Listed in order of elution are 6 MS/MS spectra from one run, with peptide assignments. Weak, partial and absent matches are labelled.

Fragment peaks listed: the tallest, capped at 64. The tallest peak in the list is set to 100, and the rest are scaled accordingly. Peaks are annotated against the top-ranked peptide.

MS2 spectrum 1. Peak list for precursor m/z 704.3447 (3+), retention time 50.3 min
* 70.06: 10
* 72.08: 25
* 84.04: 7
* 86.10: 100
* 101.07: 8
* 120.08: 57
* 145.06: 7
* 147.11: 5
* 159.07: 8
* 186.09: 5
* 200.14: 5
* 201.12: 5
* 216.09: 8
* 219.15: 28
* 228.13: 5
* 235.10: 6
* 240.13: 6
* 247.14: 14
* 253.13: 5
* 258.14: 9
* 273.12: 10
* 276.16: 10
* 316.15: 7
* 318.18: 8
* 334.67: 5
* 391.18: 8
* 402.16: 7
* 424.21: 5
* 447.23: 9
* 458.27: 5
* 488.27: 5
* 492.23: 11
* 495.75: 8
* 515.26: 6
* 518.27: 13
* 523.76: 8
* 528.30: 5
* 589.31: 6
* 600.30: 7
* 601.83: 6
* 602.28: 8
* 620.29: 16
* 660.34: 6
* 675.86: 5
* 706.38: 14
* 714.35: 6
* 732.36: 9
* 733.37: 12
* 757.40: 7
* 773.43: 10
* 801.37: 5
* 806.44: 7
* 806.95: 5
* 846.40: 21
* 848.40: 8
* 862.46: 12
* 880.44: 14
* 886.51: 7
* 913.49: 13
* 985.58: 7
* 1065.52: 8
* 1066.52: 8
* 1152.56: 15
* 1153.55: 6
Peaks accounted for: 147.11 y1, 276.16 y2, 391.18 y3, 492.23 y4, 620.29 y5, 733.37 y6, 880.44 y7, 1065.52 y9, 1152.56 y10, 247.14 b2, 318.18 b3, 447.23 b4, 732.36 b7, 846.40 b8, 258.14 y2-H2O, 602.28 y5-H2O, 495.75 y8-H2O++, 714.35 b7-H2O, 219.15 a2, 145.06 internal SG, 186.09 internal GQ, 200.14 internal IN-CO, 201.12 internal IS, 228.13 internal IN, 273.12 internal SGQ, 72.08 V immonium, 84.04 E-H2O immonium, 86.10 L/I immonium, 101.07 Q immonium, 120.08 F immonium, 1066.52 y9 isotope
Likeliest peptide: VFAEN(+0.98)GINISGQFLQTDEK (0.95)
Formula: C93H143N23O33
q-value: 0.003
Organism: Pseudomonas taiwanensis

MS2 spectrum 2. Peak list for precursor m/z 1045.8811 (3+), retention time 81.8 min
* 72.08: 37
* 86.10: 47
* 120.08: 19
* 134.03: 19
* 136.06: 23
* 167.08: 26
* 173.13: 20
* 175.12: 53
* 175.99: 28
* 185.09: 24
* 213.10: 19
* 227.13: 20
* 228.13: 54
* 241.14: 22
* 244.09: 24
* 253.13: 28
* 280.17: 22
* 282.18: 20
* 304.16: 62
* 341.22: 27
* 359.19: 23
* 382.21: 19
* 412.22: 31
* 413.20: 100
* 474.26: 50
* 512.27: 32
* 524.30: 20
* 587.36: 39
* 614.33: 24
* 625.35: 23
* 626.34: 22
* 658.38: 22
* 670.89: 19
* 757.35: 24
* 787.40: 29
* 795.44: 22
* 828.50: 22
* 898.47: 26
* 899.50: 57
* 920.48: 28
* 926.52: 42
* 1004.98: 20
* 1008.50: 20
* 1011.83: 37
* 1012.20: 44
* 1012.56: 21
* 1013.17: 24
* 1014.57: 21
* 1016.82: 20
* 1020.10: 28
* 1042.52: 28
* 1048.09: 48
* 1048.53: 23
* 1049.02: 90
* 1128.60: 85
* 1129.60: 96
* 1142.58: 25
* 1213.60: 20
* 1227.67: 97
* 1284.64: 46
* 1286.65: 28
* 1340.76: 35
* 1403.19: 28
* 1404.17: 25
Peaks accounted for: 175.12 y1, 304.16 y2, 474.26 y4, 587.36 y5, 658.38 y6, 828.50 y8, 1014.57 y10, 1128.60 y11, 1227.67 y12, 614.33 y12++, 1340.76 y13, 670.89 y13++, 926.52 y18++, 359.19 b4, 1142.58 b11, 1213.60 b12, 1284.64 b13, 412.22 b5-H2O, 173.13 a2, 244.09 internal N(+0.98)AG, 413.20 internal PSID, 512.27 internal PSIDV, 72.08 V immonium, 86.10 L/I immonium, 1129.60 y11 isotope
Likeliest peptide: SIASAVEQINEAAPSIDVLVNN(+0.98)AGLALGIER (0.75); SIASAVEQINEAAPSIDVLVN(+0.98)NAGLALGIER (0.15)
Positional isomers that this scan does not fully resolve.
Organism: Pseudomonas taiwanensis

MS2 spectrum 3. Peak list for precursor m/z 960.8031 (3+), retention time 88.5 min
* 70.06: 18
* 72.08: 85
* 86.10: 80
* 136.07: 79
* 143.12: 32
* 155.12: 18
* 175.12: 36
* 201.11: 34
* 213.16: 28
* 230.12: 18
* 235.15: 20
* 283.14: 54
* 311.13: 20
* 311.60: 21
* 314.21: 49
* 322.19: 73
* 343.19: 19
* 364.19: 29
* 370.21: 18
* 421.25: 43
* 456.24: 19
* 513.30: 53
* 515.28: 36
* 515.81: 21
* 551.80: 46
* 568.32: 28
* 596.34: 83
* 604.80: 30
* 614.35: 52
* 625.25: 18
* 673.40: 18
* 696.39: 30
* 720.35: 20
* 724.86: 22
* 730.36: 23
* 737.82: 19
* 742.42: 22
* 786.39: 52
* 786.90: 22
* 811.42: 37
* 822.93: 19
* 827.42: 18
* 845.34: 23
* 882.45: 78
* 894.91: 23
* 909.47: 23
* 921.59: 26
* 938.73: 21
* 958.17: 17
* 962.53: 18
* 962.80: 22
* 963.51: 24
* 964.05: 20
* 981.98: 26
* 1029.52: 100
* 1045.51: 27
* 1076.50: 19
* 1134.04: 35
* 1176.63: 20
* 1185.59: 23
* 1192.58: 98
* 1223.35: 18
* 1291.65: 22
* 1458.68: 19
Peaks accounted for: 175.12 y1, 322.19 y2, 421.25 y3, 568.32 y4, 696.39 y5, 811.42 y6, 882.45 y7, 1029.52 y8, 1192.58 y9, 1291.65 y10, 1134.04 y19++, 213.16 b2, 314.21 b3, 513.30 b5, 614.35 b6, 1076.50 y18-H2O++, 596.34 b6-H2O, 1458.68 b14-H2O, 230.12 internal TQ, 364.19 internal YSL, 70.06 P immonium, 72.08 V immonium, 86.10 L/I immonium, 136.07 Y immonium
Likeliest peptide: LVTQATPQQN(+0.98)GSYSLVYFADQFVFR (0.80)

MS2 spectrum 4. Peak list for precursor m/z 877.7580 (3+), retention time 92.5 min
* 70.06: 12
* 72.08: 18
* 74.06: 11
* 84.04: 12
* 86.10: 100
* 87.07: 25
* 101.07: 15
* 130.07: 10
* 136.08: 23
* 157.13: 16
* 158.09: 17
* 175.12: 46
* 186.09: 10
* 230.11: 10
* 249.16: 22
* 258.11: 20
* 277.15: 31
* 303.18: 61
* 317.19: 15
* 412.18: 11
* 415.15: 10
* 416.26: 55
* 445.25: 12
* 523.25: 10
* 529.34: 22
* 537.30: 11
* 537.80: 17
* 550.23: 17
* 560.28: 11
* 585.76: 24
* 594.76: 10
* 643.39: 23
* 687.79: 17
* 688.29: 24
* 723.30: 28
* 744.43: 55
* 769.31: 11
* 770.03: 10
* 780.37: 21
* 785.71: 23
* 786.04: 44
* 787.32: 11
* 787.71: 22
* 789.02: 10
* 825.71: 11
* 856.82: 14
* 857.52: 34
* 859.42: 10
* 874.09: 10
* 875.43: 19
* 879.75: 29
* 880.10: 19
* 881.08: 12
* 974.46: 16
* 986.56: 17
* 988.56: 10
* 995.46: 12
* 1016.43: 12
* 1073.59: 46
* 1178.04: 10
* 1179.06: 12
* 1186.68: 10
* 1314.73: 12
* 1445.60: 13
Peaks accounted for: 175.12 y1, 303.18 y2, 416.26 y3, 529.34 y4, 643.39 y5, 744.43 y6, 857.52 y7, 986.56 y8, 1073.59 y9, 537.30 y9++, 1186.68 y10, 1314.73 y12, 186.09 b2, 415.15 b4, 787.32 b8, 1016.43 b10, 1445.60 b15, 769.31 b8-H2O, 158.09 a2, 230.11 internal TQ, 258.11 internal AEG, 74.06 T immonium, 84.04 E-H2O immonium, 86.10 L/I immonium, 101.07 Q immonium
Likeliest peptide: NANDGN(+0.98)SITQTAEGALSEITNILQR (0.85); NAN(+0.98)DGNSITQTAEGALSEITNILQR (0.10)
Positional isomers that this scan does not fully resolve.
Formula: C107H179N33O44
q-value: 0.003
Organism: Pseudomonas taiwanensis

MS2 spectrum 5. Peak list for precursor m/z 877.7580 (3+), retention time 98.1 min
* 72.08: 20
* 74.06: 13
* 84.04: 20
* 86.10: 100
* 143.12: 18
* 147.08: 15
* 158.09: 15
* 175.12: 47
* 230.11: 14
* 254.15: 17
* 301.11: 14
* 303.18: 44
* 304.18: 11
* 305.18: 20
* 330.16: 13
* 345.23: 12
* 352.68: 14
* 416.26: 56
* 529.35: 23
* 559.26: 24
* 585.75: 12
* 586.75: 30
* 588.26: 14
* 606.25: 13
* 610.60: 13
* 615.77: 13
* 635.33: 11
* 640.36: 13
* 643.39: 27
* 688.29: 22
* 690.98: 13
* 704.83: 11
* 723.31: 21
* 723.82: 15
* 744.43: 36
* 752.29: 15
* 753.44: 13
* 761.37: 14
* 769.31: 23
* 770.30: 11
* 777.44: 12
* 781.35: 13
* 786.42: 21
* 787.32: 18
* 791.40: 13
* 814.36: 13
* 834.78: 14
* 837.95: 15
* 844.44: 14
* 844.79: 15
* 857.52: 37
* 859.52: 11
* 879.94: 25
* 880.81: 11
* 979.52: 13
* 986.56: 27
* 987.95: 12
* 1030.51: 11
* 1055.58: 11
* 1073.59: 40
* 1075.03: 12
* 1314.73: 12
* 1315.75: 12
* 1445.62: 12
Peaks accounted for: 175.12 y1, 303.18 y2, 416.26 y3, 529.35 y4, 643.39 y5, 744.43 y6, 857.52 y7, 986.56 y8, 1073.59 y9, 1314.73 y12, 979.52 y18++, 301.11 b3, 787.32 b8, 1445.62 b15, 158.09 y1-NH3, 1055.58 y9-H2O, 769.31 b8-H2O, 770.30 b8-NH3, 230.11 internal TQ, 330.16 internal LSE, 74.06 T immonium, 84.04 E-H2O immonium, 86.10 L/I immonium
Likeliest peptide: N(+0.98)ANDGNSITQTAEGALSEITNILQR (0.50); NAN(+0.98)DGNSITQTAEGALSEITNILQR (0.35); NANDGN(+0.98)SITQTAEGALSEITNILQR (0.10)
Positional isomers that this scan does not fully resolve.
Organism: Pseudomonas taiwanensis

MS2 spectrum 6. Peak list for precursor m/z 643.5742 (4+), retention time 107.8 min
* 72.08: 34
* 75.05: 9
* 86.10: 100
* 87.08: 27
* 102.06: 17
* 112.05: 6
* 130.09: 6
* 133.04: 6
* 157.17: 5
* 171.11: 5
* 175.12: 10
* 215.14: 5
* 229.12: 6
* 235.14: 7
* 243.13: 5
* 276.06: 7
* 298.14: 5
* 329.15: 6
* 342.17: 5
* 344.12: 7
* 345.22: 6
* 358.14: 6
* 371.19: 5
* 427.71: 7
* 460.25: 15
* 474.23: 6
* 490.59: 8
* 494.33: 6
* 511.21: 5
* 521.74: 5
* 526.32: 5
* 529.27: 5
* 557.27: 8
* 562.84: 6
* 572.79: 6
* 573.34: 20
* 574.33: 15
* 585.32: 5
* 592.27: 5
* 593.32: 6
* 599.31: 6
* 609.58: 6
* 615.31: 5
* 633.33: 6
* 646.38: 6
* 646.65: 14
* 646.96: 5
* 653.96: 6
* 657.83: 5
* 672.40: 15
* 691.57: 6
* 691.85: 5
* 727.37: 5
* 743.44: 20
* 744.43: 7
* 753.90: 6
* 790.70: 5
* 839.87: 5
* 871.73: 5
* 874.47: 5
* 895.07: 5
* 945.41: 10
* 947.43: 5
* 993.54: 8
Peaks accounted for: 175.12 y1, 345.22 y3, 460.25 y4, 573.34 y5, 672.40 y6, 743.44 y7, 243.13 b2, 371.19 b4, 557.27 b5, 945.41 b8, 691.85 y13-NH3++, 215.14 a2, 529.27 a5, 229.12 internal DI, 342.17 internal LNN, 358.14 internal NNE, 72.08 V immonium, 86.10 L/I immonium, 133.04 C(cam) immonium
Likeliest peptide: ELAGWIC(+57.02)DILADLNNEAVIDAVR with an M+1 precursor (0.70); ELAGWIC(+57.02)DILADLN(+0.98)NEAVIDAVR (0.10); ELAGWIC(+57.02)DILADLNN(+0.98)EAVIDAVR (0.05)
The extra dalton could be deamidation or an isotope peak.
Organism: Pseudomonas taiwanensis

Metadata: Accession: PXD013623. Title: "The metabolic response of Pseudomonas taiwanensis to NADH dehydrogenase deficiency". The specimen is from Pseudomonas taiwanensis. The sample: strain: VLB120; material: cells. Digestion enzyme: trypsin. MS/MS acquired on 6550 iFunnel Q-TOF LC/MS.